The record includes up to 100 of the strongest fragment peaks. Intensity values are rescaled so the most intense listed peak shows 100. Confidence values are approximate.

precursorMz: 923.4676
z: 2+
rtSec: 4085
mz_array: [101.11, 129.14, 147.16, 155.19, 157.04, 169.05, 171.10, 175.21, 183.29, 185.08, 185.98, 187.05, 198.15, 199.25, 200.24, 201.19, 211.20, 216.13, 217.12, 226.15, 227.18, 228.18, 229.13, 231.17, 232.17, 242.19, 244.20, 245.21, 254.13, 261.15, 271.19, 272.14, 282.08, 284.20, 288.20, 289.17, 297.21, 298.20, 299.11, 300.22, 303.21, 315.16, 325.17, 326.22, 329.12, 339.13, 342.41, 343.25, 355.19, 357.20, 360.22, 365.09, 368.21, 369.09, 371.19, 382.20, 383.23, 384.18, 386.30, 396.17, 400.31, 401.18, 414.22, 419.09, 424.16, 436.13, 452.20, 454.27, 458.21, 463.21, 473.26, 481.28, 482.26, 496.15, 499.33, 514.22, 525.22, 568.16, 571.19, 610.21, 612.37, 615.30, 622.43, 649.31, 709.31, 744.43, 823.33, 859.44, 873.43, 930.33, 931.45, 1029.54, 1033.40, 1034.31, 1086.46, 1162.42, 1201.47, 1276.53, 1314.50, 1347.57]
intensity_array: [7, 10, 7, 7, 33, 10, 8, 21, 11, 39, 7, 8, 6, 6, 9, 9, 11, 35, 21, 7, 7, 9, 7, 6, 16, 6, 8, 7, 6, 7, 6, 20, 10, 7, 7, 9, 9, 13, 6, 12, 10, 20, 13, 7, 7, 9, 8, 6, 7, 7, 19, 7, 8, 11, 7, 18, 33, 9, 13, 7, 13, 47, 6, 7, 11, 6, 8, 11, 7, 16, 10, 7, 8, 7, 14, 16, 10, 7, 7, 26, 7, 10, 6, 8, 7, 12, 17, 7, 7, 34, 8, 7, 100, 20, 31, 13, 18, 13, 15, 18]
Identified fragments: 1033.40 [y9]; 185.08 [b2]; 157.04 [a2 or y1-H2O]; 383.23 [b4-NH3]; 610.21 [y5]; 175.21 [y1]; 272.14 [b3]; 1034.31 [y9 M+1]; 1347.57 [y12]; 382.20 [b4-H2O]; 823.33 [y7]; 232.17 [y2]; 463.21 [y4]; 499.33 [b5]; 1162.42 [y10]; 1276.53 [y11]; 400.31 [b4]; 303.21 [y3]; 384.18 [b4-NH3 M+1]; 482.26 [b5-NH3]; 244.20 [a3]; 481.28 [b5-H2O]; 709.31 [y6]; 254.13 [b3-H2O]
Peptide matches:
1) ALSQVANEPINVFC[Carbamidomethyl]AGR: very strong
Modifications: carbamidomethylation on C14; Elemental formula: C79H128N24O25S; Monoisotopic mass: 1844.9203 Da; Mass error: +0.2 ppm; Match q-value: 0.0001; Measured neutral mass: 1844.921 Da; Stretches of unproven order: A1-L2, P9-I10

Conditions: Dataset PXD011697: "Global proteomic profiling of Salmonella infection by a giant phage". The sample was taken from Salmonella phage SPN3US. The sample: material: cells; medium: M9CA medium with glucose. The enzyme used for digestion was trypsin. Data acquired on Orbitrap Fusion Lumos. MS2 resolution: low (0.5 m/z tolerance).